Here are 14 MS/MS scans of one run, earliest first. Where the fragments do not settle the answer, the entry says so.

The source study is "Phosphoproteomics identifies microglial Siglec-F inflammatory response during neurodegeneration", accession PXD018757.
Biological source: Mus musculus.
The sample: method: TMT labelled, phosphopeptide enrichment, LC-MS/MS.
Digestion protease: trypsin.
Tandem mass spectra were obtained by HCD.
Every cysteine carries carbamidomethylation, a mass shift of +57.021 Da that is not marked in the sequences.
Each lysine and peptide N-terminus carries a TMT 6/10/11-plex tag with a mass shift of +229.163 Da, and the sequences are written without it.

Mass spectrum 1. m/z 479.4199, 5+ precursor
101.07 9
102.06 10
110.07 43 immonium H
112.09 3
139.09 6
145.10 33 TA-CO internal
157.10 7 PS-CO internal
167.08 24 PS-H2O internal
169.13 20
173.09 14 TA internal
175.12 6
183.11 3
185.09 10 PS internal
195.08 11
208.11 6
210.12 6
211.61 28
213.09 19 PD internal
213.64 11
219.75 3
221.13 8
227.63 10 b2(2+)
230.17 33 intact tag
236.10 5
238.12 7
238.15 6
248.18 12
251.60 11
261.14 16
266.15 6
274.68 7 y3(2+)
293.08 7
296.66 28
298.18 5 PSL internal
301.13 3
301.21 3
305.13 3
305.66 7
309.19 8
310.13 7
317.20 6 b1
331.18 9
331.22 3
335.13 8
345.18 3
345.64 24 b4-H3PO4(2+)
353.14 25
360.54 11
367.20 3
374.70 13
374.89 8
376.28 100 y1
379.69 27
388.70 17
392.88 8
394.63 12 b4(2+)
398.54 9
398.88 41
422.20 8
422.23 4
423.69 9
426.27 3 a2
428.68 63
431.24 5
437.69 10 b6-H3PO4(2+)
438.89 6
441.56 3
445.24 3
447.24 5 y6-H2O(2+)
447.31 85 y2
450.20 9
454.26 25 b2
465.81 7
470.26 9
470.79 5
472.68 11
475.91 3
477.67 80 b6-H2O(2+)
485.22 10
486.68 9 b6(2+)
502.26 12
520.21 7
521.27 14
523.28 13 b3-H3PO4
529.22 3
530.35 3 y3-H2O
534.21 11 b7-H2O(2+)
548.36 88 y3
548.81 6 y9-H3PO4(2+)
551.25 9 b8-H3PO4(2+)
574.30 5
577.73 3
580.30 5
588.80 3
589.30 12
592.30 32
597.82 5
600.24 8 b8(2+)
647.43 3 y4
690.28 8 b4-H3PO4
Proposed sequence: SHS[Phospho]S[Phospho]PSLNPDAS[Phospho]PVTAK (0.95)

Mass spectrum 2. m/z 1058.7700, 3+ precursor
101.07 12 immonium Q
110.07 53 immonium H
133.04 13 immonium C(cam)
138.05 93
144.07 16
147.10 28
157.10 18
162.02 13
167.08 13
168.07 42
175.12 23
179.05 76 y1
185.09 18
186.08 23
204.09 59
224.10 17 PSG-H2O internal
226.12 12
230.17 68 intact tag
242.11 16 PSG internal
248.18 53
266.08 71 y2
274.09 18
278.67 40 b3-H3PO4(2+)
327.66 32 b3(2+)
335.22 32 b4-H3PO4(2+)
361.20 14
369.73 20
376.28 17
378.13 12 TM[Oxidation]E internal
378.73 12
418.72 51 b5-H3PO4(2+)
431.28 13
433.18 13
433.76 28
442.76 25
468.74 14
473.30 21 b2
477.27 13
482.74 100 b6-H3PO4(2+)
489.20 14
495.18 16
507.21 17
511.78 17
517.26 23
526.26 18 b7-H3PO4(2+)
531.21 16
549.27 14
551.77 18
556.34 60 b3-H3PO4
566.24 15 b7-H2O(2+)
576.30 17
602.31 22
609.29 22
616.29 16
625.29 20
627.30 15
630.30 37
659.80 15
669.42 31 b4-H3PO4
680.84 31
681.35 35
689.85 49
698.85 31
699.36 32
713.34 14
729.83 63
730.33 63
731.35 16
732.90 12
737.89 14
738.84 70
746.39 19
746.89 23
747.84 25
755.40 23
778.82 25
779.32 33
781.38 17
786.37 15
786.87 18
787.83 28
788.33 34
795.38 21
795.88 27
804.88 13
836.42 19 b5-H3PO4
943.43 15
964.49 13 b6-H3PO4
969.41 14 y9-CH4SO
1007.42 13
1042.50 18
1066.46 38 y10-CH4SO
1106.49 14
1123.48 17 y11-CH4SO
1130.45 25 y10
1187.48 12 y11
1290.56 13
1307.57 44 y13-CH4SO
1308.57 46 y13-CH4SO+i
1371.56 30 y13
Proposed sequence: SRT[Phospho]LS[Phospho]QSSES[Phospho]GTLPSGPPGHTM[Oxidation]EVSC (0.20); or SRT[Phospho]LS[Phospho]QSSESGT[Phospho]LPSGPPGHTM[Oxidation]EVSC (0.20); or SRT[Phospho]LS[Phospho]QS[Phospho]SESGTLPSGPPGHTM[Oxidation]EVSC (0.15); or SRT[Phospho]LS[Phospho]QSS[Phospho]ESGTLPSGPPGHTM[Oxidation]EVSC (0.15)
Positional isomers that this scan does not fully resolve.

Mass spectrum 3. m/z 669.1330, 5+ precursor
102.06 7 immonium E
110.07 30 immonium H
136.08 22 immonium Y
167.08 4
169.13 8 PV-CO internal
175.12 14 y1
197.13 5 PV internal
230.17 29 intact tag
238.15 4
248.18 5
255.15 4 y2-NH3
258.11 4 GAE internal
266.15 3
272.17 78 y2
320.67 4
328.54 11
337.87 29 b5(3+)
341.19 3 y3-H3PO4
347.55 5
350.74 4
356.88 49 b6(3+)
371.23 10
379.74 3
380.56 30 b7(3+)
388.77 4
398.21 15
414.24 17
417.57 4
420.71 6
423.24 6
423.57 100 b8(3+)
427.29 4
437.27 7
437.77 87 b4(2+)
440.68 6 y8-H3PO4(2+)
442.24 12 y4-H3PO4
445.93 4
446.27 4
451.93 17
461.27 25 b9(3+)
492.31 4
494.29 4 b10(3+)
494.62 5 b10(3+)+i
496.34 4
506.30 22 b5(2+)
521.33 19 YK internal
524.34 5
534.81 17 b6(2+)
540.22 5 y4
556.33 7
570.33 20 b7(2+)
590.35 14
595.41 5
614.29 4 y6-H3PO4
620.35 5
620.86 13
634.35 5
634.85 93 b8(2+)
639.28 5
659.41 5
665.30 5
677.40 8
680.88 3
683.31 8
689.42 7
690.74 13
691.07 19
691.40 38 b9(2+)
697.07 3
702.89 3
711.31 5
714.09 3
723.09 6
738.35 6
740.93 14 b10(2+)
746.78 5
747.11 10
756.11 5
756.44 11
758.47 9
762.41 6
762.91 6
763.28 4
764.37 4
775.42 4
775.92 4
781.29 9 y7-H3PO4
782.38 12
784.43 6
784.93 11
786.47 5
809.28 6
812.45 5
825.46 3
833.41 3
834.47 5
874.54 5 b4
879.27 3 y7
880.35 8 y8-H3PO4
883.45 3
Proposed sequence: AKTDHGAEIVYKS[Phospho]PVVS[Phospho]GDTS[Phospho]PR (0.85); or AKTDHGAEIVY[Phospho]KSPVVS[Phospho]GDTS[Phospho]PR (0.10)
Positional isomers that this scan does not fully resolve.

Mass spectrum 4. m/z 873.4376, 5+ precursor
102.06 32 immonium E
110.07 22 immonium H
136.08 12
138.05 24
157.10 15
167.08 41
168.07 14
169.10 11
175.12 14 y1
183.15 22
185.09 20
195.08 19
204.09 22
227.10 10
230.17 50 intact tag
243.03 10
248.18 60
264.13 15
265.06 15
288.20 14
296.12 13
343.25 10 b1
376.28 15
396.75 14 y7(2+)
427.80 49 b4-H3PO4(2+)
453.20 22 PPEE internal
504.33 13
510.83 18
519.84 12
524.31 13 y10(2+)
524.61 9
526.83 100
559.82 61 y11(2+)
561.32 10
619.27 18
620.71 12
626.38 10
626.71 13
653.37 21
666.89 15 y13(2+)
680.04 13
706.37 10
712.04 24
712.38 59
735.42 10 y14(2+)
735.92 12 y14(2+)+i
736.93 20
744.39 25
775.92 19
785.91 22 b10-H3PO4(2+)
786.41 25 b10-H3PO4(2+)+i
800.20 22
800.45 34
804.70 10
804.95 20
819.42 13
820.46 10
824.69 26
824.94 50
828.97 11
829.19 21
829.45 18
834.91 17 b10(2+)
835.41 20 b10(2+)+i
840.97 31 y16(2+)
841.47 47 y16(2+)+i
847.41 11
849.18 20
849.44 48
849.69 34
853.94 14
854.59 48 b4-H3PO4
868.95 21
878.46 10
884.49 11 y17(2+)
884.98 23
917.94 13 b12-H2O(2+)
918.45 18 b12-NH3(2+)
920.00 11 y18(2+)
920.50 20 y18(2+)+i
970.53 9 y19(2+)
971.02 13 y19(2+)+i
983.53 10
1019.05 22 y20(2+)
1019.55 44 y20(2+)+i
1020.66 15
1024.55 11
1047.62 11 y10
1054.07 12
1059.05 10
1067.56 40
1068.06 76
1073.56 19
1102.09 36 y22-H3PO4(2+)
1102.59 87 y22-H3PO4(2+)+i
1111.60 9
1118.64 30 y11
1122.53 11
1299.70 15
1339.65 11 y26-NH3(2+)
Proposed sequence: IAKT[Phospho]PS[Phospho]PPEEPSPLPS[Phospho]PTASPNHTLAPASPAPVRPR (0.55); or IAKT[Phospho]PSPPEEPS[Phospho]PLPS[Phospho]PTASPNHTLAPASPAPVRPR (0.15); or IAKT[Phospho]PS[Phospho]PPEEPS[Phospho]PLPSPTASPNHTLAPASPAPVRPR (0.10)
Positional isomers that this scan does not fully resolve.

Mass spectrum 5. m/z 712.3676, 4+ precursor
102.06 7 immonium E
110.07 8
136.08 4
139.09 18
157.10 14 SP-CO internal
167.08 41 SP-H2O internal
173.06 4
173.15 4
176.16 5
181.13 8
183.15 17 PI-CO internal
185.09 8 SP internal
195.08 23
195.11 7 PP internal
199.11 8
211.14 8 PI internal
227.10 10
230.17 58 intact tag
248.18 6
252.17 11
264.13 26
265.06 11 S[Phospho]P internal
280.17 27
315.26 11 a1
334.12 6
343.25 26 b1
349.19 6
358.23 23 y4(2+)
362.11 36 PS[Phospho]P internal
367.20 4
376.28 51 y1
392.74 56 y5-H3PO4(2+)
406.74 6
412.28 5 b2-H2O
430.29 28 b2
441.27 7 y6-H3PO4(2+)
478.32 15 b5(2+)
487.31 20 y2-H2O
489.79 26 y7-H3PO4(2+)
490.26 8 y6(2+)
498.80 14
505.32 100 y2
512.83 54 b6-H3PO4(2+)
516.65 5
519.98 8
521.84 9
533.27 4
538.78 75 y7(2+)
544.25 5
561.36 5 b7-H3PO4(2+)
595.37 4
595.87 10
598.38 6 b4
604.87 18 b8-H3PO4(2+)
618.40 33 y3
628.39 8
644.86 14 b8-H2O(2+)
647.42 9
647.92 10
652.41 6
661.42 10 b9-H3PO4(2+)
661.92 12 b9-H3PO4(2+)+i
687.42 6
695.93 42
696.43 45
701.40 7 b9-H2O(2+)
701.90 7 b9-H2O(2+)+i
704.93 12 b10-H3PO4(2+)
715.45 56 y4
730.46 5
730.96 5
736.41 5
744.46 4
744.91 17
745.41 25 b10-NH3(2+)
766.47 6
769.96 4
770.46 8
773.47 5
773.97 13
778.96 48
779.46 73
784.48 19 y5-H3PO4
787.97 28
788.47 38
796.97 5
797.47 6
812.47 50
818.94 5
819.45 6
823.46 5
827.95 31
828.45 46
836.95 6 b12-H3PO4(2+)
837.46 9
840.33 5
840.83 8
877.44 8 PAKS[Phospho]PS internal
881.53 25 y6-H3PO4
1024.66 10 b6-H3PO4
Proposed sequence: LSPAKS[Phospho]PSLSPS[Phospho]PPS[Phospho]PIEK (0.45); or LSPAKS[Phospho]PSLS[Phospho]PSPPS[Phospho]PIEK (0.40); or LSPAKS[Phospho]PS[Phospho]LSPSPPS[Phospho]PIEK (0.10)
Positional isomers that this scan does not fully resolve.

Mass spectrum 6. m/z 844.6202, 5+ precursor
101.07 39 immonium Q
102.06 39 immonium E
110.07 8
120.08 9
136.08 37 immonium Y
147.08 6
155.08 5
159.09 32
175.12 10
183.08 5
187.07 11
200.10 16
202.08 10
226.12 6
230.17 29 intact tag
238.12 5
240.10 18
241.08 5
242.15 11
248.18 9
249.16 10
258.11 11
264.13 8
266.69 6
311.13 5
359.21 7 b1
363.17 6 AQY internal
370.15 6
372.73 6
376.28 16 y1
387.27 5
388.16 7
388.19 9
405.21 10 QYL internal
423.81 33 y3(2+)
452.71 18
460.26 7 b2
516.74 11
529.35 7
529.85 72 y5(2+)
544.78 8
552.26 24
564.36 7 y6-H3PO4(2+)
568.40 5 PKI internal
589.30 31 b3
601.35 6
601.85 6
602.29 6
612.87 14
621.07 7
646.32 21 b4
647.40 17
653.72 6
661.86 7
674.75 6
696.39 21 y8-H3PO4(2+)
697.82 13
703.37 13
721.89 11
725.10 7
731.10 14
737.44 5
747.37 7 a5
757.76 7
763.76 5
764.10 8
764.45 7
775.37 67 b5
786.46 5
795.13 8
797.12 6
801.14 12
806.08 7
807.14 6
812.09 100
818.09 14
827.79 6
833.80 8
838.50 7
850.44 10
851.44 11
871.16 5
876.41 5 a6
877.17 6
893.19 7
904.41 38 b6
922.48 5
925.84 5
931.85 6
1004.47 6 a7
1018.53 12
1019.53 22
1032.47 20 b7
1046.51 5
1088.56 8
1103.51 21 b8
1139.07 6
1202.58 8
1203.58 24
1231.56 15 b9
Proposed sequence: ETEGEEQAQYLQVTS[Phospho]CPKIPS[Phospho]S[Phospho]PDLKK (0.60); or ETEGEEQAQYLQVT[Phospho]SCPKIPS[Phospho]S[Phospho]PDLKK (0.35)
Positional isomers that this scan does not fully resolve.

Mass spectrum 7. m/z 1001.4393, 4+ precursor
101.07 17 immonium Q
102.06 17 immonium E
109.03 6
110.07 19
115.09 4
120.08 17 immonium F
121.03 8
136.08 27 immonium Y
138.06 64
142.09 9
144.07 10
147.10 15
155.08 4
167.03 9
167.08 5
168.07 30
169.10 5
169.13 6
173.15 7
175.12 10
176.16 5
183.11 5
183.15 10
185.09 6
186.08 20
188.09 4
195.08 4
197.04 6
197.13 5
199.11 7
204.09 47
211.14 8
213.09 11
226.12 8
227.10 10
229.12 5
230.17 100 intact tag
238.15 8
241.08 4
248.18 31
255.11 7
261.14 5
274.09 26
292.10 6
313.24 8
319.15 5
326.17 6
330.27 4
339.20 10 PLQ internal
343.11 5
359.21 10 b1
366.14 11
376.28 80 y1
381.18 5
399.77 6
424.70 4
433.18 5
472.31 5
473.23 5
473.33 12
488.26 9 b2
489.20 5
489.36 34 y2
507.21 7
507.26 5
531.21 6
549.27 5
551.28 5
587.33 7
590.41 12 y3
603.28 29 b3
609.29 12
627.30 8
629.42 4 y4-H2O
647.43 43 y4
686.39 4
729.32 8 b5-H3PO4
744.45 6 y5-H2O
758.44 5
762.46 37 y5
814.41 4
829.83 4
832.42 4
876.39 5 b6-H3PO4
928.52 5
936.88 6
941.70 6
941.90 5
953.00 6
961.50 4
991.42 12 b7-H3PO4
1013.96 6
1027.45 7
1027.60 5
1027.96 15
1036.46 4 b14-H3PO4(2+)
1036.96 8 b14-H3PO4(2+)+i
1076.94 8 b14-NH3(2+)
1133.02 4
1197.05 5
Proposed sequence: EEDGS[Phospho]FDYSDEDNKPLQGS[Phospho]QTS[Phospho]LDGTIK (0.20); or EEDGS[Phospho]FDYSDEDNKPLQGS[Phospho]QT[Phospho]SLDGTIK (0.20); or EEDGS[Phospho]FDYSDEDNKPLQGSQT[Phospho]S[Phospho]LDGTIK (0.20)
Positional isomers that this scan does not fully resolve.

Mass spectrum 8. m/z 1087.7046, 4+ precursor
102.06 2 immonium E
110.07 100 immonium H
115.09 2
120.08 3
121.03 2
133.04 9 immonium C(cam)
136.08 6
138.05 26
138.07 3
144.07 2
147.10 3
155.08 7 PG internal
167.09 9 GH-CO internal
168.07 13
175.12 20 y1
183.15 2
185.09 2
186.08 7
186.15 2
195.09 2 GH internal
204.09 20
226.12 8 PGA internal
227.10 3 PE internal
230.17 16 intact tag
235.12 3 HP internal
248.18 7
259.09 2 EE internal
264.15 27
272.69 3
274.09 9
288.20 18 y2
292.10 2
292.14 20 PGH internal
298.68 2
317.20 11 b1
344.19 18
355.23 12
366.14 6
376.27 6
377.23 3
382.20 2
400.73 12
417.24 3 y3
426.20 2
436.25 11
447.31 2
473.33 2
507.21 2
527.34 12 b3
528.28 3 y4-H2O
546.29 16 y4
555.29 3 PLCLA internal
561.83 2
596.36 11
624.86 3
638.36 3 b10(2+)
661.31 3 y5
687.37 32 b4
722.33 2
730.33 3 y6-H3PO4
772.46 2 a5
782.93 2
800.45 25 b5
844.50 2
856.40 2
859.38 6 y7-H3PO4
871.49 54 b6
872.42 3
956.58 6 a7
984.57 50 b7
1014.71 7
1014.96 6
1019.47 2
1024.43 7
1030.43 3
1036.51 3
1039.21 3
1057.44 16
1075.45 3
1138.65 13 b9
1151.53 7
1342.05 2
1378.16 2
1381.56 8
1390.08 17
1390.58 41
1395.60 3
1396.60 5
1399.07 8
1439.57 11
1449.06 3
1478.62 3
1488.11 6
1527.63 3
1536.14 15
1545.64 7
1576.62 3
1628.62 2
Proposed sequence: SPLCLALPGHPGALEGRPEEDEDT[Phospho]EDS[Phospho]EES[Phospho]DEELR (0.65)

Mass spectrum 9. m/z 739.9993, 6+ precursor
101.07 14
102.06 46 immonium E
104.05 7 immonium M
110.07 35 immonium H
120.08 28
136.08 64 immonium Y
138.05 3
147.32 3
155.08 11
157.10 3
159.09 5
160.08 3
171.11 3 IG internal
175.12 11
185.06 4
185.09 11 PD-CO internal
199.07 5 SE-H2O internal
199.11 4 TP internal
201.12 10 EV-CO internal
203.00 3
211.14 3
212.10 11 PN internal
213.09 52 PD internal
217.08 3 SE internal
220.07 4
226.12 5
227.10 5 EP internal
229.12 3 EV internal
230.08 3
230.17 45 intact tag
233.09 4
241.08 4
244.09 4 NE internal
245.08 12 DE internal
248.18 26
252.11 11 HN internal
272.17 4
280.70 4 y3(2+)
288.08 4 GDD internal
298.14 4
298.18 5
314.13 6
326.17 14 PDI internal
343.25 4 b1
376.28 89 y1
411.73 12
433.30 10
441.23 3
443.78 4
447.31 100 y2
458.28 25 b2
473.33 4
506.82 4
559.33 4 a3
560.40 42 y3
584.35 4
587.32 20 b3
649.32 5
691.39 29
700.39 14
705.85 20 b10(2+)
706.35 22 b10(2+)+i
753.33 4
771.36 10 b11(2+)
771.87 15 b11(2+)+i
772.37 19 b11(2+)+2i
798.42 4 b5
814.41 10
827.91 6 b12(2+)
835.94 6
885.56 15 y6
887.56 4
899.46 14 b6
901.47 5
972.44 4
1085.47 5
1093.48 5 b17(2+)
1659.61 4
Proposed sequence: IDEPNTPYHNMIGDDEDAYSDSEGNEVMT[Phospho]PDILAK with an M+1 precursor (0.30); or IDEPNTPYHNMIGDDEDAY[Phospho]SDSEGN[Deamidated]EVMTPDILAK (0.30); or IDEPNTPYHNMIGDDEDAY[Phospho]SDSEGNEVMTPDILAK with an M+1 precursor (0.15); or IDEPNTPYHNMIGDDEDAYS[Phospho]DSEGNEVMTPDILAK with an M+1 precursor (0.05)

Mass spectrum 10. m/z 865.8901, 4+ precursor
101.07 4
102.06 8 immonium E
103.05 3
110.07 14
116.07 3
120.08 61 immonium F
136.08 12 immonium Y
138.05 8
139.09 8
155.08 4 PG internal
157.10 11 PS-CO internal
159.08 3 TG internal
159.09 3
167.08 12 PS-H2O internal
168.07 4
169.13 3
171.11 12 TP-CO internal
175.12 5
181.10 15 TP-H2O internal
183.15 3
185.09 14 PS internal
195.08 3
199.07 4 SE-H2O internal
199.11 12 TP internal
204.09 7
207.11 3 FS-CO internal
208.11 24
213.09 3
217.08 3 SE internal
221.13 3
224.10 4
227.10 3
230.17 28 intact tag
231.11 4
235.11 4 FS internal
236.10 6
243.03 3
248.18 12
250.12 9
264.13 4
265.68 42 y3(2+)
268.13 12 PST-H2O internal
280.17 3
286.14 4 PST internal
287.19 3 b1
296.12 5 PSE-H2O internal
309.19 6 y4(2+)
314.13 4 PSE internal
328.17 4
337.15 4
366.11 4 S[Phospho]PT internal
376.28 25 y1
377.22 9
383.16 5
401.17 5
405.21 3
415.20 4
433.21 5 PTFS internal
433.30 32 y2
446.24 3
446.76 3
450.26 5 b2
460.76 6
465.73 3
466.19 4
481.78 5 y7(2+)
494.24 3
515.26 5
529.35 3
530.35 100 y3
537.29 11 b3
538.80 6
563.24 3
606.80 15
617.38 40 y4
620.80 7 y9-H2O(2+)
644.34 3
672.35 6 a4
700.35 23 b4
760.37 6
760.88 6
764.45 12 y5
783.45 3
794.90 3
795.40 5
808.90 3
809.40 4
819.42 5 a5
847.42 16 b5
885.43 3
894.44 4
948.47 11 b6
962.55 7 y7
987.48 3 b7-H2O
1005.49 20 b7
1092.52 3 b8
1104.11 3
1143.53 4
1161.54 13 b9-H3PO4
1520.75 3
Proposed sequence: GYSYFTGSS[Phospho]PPLS[Phospho]PSTPSES[Phospho]PTFSPGK (0.35); or GYSYFTGSS[Phospho]PPLS[Phospho]PST[Phospho]PSESPTFSPGK (0.30); or GYSYFTGSS[Phospho]PPLS[Phospho]PS[Phospho]TPSESPTFSPGK (0.10); or GYSYFTGSS[Phospho]PPLSPS[Phospho]TPSES[Phospho]PTFSPGK (0.05)
Positional isomers that this scan does not fully resolve.

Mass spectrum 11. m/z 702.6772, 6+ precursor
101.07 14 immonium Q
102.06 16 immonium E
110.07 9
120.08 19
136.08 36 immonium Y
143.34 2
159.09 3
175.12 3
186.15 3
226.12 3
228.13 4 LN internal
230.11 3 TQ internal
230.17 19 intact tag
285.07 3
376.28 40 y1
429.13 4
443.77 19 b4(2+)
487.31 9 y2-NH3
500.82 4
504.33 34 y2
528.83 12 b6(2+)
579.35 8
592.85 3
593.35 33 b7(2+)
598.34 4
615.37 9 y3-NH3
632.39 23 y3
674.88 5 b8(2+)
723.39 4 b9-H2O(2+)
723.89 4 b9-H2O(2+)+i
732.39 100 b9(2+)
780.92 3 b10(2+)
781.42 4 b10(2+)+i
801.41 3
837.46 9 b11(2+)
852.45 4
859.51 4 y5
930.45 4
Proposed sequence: KSPDLGEYDPLTQADS[Phospho]DES[Phospho]EDDLVLNLQQK with an M+1 precursor (0.45); or KSPDLGEYDPLT[Phospho]QADSDES[Phospho]EDDLVLNLQQK with an M+1 precursor (0.20); or KSPDLGEYDPLT[Phospho]QADS[Phospho]DESEDDLVLNLQQK with an M+1 precursor (0.20)
Positional isomers that this scan does not fully resolve.

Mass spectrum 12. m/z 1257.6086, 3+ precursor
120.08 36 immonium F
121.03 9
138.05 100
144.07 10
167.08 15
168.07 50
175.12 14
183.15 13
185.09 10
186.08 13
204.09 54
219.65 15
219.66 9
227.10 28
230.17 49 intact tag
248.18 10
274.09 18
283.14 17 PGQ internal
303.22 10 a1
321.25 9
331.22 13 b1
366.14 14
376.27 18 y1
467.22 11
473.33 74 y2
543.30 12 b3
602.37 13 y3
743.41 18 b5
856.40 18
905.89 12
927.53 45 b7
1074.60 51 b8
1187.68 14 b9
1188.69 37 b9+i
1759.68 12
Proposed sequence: TPDSLIAFIPGQPS[Phospho]PIPEVSEES[Phospho]EEEEPK with an M+1 precursor (0.50); or TPDSLIAFIPGQPS[Phospho]PIPEVS[Phospho]EESEEEEPK with an M+1 precursor (0.25); or TPDSLIAFIPGQPSPIPEVS[Phospho]EES[Phospho]EEEEPK with an M+1 precursor (0.15)
Positional isomers that this scan does not fully resolve.

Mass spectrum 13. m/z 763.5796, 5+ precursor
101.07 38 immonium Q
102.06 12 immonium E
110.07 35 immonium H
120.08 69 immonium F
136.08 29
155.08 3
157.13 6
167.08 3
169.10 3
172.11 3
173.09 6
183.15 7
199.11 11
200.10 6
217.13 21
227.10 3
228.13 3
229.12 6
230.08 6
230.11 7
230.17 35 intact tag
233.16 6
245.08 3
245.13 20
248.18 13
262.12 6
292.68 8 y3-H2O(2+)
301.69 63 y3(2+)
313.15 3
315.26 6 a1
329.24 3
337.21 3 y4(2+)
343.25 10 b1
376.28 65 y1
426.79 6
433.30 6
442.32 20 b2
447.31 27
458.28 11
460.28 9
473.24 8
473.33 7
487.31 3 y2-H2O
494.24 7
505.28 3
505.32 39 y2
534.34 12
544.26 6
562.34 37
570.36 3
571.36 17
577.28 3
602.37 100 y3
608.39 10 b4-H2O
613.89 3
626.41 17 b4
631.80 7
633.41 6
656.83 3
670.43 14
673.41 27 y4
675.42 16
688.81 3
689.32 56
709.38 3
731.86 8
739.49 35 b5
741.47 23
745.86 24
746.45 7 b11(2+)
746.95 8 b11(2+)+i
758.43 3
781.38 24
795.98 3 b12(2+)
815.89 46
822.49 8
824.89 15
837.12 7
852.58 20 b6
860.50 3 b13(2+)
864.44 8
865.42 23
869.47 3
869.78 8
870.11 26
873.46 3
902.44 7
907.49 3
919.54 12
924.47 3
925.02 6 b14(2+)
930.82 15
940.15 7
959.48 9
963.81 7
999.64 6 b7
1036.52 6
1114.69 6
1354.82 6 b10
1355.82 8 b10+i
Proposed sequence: IVPSLLFNLQHVEEAES[Phospho]RS[Phospho]PS[Phospho]PLQAPEK (0.75)

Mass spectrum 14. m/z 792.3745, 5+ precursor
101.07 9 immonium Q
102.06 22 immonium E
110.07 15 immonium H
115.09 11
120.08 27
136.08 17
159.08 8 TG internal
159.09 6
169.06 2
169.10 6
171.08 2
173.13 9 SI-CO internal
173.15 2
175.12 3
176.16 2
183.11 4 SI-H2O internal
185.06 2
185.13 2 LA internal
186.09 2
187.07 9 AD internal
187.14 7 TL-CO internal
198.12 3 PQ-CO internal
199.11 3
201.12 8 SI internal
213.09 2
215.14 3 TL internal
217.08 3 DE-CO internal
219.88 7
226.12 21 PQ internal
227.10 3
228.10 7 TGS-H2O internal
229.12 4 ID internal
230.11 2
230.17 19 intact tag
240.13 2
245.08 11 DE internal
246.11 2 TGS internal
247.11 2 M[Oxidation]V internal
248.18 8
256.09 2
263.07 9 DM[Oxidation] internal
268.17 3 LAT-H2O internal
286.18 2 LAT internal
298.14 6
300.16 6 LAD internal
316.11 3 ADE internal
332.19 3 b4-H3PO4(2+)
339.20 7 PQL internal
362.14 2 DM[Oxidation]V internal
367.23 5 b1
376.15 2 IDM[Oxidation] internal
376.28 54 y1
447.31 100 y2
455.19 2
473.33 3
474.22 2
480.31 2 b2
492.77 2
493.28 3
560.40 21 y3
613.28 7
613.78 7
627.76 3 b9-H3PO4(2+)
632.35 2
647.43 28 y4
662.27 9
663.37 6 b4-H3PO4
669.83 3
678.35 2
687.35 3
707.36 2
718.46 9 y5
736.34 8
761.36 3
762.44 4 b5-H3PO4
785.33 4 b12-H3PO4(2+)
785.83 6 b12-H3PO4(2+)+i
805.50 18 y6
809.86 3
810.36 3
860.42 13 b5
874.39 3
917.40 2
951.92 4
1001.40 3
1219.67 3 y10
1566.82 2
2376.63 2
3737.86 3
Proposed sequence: HLS[Phospho]NVS[Phospho]S[Phospho]TGSIDM[Oxidation]VDSPQLATLADEVSASLAK (0.35); or HLS[Phospho]NVS[Phospho]ST[Phospho]GSIDM[Oxidation]VDSPQLATLADEVSASLAK (0.15); or HLS[Phospho]NVSS[Phospho]T[Phospho]GSIDM[Oxidation]VDSPQLATLADEVSASLAK (0.15); or HLS[Phospho]NVSS[Phospho]TGS[Phospho]IDM[Oxidation]VDSPQLATLADEVSASLAK (0.05)
Positional isomers that this scan does not fully resolve.